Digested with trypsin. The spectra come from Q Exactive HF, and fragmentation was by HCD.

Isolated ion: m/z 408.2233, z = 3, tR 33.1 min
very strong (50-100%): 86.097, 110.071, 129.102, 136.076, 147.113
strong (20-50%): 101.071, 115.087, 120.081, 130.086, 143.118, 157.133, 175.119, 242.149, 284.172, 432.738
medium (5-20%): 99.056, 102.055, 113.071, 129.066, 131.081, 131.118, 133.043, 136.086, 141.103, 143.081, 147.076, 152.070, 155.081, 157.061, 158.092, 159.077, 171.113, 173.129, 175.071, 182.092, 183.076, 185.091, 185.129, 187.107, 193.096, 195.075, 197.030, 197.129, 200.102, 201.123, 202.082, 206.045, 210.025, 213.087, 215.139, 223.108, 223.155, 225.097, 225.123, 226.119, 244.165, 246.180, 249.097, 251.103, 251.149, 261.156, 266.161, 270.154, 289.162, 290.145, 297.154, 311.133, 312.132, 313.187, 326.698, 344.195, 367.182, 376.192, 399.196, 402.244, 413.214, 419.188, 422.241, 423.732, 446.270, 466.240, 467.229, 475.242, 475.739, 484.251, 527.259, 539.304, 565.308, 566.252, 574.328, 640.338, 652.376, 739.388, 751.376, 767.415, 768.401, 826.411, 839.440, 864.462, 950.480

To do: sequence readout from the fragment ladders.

Precursor neutral mass is 1221.648 Da (m/z 408.2233, charge state 3+).

y series, read from the C-terminus, starting from water plus a proton (19.018):
y1 147.113: +128.095 = K
y2 284.172: +137.059 = H
y3 399.196: +115.024 = D
y4 527.259: +128.063 = Q
y5 640.338: +113.079 = L/I
y6 768.401: +128.063 = Q
y7 839.440: +71.039 = A
From the end of the y ladder to the whole peptide (MH+): 383.22 = an unassigned stretch

So far the sequence reads {383.22}AQLQDHK, with masses in place of the unread parts. L is written for L/I.

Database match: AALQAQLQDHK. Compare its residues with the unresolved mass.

383.22 Da is AALQ, whose residues add up to 383.217.
The peptide's calculated mass is 1221.647 Da.

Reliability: confident
Annotated peaks:
86.097 → imm L/I
101.071 → imm Q
110.071 → imm H
115.087 → a(2)
129.102 → y(1)-H2O
130.086 → y(1)-NH3
143.081 → b(2)
147.113 → y(1)
200.102 → y(3)++
266.161 → y(2)-H2O
284.172 → y(2)
313.187 → internal ALQ
376.192 → y(6)-NH3++
399.196 → y(3)
475.242 → y(8)-H2O++
475.739 → y(8)-NH3++
484.251 → y(8)++
527.259 → y(4)
565.308 → b(6)-H2O
640.338 → y(5)
751.376 → y(6)-NH3
768.401 → y(6)
839.440 → y(7)
950.480 → y(8)-NH3